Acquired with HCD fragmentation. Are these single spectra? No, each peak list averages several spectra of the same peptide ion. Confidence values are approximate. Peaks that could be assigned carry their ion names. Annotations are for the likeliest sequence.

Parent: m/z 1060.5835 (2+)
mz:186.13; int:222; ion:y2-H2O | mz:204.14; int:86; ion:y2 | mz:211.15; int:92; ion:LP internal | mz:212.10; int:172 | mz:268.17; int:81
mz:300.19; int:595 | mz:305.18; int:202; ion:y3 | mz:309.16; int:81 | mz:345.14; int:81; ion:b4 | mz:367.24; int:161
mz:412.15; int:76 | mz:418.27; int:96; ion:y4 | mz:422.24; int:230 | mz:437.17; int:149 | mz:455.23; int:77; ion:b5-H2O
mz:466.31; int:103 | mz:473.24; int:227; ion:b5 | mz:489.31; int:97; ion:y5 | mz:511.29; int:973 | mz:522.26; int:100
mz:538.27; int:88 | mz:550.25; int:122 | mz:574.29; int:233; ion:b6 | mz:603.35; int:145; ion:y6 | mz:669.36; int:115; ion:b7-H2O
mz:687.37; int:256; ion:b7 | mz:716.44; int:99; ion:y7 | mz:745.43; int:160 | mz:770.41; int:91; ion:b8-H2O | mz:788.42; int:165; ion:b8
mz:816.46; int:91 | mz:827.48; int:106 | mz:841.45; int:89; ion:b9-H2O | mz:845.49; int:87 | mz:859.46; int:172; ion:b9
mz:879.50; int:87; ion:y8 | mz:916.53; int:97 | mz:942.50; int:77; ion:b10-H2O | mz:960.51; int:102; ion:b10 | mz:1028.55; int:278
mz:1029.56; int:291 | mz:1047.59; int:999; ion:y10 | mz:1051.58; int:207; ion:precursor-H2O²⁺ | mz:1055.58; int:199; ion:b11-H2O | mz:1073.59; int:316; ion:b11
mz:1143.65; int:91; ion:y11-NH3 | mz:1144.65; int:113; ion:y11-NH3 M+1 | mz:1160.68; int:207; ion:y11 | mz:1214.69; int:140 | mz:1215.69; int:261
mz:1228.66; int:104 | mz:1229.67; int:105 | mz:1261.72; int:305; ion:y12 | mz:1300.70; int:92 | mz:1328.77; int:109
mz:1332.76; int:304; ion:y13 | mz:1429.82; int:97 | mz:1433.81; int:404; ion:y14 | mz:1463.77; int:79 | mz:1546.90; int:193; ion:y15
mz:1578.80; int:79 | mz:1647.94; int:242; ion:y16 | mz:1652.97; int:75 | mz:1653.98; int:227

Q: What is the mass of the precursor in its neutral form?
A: Take the m/z, subtract 1.00728, multiply what remains by 2, and you get 2119.152 Da.

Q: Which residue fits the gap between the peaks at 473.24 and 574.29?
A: Gap: 101.05 | Match: threonine (T) | Residue mass: 101.05

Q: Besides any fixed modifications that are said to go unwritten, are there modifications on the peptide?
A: No modifications to list.

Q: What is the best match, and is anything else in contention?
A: TGEGKTLTATLPAYLNALTGK (near certain)

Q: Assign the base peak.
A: The peak at m/z 1047.59 comes from y10, that is, the last 10 residues (PAYLNALTGK), charge 1+.